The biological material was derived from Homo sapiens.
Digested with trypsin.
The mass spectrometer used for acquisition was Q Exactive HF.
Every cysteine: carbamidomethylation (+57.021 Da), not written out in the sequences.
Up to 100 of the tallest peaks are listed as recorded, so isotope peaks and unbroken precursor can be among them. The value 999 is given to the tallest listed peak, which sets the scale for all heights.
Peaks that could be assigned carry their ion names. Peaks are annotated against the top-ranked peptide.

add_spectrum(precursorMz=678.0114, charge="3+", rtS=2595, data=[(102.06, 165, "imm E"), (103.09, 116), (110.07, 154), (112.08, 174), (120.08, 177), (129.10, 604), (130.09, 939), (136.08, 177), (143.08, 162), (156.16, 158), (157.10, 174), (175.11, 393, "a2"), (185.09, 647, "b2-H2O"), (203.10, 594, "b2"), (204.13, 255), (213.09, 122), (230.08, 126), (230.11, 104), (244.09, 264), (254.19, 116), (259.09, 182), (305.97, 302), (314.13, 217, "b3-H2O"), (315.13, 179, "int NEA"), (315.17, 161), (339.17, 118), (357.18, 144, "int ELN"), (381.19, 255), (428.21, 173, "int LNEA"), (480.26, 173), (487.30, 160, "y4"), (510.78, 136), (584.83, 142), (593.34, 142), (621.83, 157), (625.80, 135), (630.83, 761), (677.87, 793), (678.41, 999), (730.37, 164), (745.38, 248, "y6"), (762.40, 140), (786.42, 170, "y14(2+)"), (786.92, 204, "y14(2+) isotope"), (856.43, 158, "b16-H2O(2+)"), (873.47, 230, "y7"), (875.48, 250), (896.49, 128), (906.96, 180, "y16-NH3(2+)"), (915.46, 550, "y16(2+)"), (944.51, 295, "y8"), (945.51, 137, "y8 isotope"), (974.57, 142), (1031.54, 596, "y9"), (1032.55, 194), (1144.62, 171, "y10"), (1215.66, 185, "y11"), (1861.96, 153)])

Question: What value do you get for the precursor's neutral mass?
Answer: 2031.012 Da, the result of (m/z minus 1.00728) times 3.

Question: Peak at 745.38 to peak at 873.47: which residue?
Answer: The difference is 128.09, which corresponds to lysine (K), residue mass 128.09.

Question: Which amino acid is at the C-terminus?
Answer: Arginine, R.

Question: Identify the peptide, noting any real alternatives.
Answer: TTEELNEALSAKEEIAQR
Posterior probability: 0.99